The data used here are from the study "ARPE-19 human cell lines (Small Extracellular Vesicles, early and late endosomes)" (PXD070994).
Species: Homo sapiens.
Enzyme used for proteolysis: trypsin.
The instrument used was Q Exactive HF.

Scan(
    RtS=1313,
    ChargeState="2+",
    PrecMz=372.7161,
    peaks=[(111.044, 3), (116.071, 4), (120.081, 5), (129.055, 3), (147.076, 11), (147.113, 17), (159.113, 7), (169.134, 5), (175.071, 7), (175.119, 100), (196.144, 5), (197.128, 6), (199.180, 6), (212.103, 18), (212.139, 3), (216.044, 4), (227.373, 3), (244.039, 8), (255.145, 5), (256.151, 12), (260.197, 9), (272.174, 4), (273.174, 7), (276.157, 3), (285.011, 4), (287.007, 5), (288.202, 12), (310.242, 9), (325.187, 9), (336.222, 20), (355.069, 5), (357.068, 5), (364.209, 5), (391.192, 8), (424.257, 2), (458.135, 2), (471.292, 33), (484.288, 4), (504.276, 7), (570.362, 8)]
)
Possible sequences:
- SSVPNIK: low
- SSVPNLK: low
Neutral mass: 743.418 Da
Peaks accounted for, taking the likeliest candidate:
a2: 147.076
y1: 147.113
b2: 175.071
y2: 260.197
int PNI: 325.187
int VPNI: 424.257
y4: 471.292
y5: 570.362